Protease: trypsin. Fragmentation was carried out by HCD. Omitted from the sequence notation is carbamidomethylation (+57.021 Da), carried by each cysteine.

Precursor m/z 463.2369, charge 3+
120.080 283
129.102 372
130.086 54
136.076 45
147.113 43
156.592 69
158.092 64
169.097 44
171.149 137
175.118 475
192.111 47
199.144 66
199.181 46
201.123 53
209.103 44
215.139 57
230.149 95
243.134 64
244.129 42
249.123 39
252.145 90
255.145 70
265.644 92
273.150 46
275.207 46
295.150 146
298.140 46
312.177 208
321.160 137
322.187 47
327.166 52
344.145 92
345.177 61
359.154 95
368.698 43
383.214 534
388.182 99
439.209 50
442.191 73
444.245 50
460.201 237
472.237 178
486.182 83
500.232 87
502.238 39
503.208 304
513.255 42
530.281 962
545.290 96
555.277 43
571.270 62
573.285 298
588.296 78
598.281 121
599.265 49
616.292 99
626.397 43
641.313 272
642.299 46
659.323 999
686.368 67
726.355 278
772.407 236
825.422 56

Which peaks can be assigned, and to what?
175.118 -> y1 +R, 312.177 -> y2 +H, 156.592 -> y2^2+, 383.214 -> y3 +A, 192.111 -> y3^2+, 530.281 -> y4 +F, 265.644 -> y4^2+, 659.323 -> y5 +E, 772.407 -> y6 +I, 388.182 -> b3 +(carb)-TKD, 503.208 -> b4 +D, 616.292 -> b5 +I, 158.092 -> y1-NH3, 295.150 -> y2-NH3, 513.255 -> y4-NH3, 641.313 -> y5-H2O, 642.299 -> y5-NH3, 321.160 -> y5-H2O^2+, 255.145 -> b2-H2O, 486.182 -> b4-NH3, 598.281 -> b5-H2O, 599.265 -> b5-NH3, 588.296 -> a5, 209.103 -> int. AH, 215.139 -> int. IE-CO, 243.134 -> int. IE, 244.129 -> int. KD, 344.145 -> int. DDI, 359.154 -> int. KDD, 472.237 -> int. KDDI, 120.080 -> F immonium

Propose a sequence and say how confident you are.
(carb)-TKDDIIEFAHR - very high

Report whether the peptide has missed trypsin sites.
The peptide has 1, after K2.

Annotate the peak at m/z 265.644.
Identity of m/z 265.644: y4^2+ - the last 4 residues (FAHR), charge 2+.

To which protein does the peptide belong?
Protein disulfide-isomerase TMX3 (TMX3, Q96JJ7), residues 118 to 128.

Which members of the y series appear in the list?
y1, y2, y3, y4, y5 and y6.